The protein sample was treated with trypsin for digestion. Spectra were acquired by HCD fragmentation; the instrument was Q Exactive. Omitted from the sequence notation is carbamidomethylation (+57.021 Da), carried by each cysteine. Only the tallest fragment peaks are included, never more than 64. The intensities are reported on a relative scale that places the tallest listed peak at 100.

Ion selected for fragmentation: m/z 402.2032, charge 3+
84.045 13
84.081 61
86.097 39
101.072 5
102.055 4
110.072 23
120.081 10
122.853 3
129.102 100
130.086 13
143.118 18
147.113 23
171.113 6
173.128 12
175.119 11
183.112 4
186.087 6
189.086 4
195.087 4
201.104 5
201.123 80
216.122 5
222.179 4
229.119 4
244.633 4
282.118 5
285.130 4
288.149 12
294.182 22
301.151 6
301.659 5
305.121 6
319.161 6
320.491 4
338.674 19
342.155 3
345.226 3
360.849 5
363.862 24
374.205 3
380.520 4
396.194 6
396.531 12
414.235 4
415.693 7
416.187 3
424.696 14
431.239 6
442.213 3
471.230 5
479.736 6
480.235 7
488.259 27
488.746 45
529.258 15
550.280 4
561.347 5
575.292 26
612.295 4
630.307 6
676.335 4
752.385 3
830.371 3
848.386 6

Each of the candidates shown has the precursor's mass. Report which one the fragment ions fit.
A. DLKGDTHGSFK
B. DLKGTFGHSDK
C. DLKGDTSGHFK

(C)
Matching b and y ions: 14 for A, 7 for B and 18 for C.

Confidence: firm, 99%
Annotated peaks: y(1)-H2O = 129.102, a(2) = 201.123, Imm-K-NH3 = 84.081, y(9)^2 = 488.746, Imm-L/I = 86.097, y(4) = 488.259, y(5) = 575.292, y(10)^3 = 363.862, y(1) = 147.113, Imm-H = 110.072, y(2) = 294.182, y(6)^2 = 338.674, b(5) = 529.258, y(8)^2 = 424.696, y(1)-NH3 = 130.086, y(5)^2 = 288.149, precursor-NH3^3 = 396.531, Imm-F = 120.081, y(9)-NH3^2 = 480.235, y(8)-H2O^2 = 415.693, y(8) = 848.386, y(7)^2 = 396.194, b(6) = 630.307, internal-KGD = 301.151, y(9)-H2O^2 = 479.736, y(3) = 431.239, internal-SGH = 282.118, y(3)^2 = 216.122, y(4)-NH3 = 471.230, internal-TS = 189.086, b(6)-H2O = 612.295, y(4)^2 = 244.633, internal-GH = 195.087, b(2) = 229.119, b(4) = 414.235, y(6) = 676.335, internal-GHF = 342.155, y(8)-NH3^2 = 416.187, y(8)-H2O = 830.371